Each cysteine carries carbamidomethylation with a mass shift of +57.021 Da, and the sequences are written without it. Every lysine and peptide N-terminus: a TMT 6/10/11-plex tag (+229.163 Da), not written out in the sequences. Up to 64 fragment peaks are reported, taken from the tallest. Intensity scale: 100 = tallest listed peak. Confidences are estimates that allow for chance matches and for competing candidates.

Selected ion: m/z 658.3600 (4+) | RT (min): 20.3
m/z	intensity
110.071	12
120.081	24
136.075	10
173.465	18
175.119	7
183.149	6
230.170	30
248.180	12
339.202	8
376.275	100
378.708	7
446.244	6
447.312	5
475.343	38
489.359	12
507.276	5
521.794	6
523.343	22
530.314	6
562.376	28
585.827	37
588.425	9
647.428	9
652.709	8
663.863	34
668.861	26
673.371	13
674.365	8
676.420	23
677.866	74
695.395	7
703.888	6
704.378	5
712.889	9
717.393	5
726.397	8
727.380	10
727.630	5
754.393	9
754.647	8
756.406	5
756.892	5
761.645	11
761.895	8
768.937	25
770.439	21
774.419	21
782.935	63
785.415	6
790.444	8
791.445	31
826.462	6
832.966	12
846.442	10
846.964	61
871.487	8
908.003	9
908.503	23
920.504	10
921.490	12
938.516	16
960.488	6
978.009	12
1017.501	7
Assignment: SLTGSRPNQPSPLQFDNSVK
P(correct): 0.99
Modifications: only the fixed ones
Chemical formula: C109[13C]8H190N30[15N]2O36
Matched intensity: 60%
Backbone bonds with an ion: 11 of 19
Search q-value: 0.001
From protein: Uncharacterized protein (CTHT_0010220, G0S0J3)
Taxon: Chaetomium thermophilum
Peak assignments: F immonium 120.08, whole tag 230.17, internal PLQ 339.20, y1+ 376.28, y2+ 475.34, b8++ 521.79, y3+ 562.38, b9++ 585.83, b11-H2O++ 668.86, y10-H2O++ 673.37, y4+ 676.42, b11++ 677.87, b12-H2O++ 717.39, b12++ 726.40, y5-NH3+ 774.42, b13++ 782.94, y5+ 791.45, b14++ 846.96, b15++ 920.50, y6-NH3+ 921.49, y6+ 938.52, b16++ 978.01

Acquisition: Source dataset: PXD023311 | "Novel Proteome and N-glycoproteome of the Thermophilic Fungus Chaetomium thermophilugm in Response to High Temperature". Sample organism: Thermochaetoides thermophila. Conditions of this sample: strain: CGMCC 3.17990; material: mycelium; medium: CCM medium; time: 3 days growth; temperature: 30, 50 and 55 °C mixed in one TMT set; fraction: 2. Digestion of the proteins employed trypsin. Instrument: Q Exactive Plus, HCD.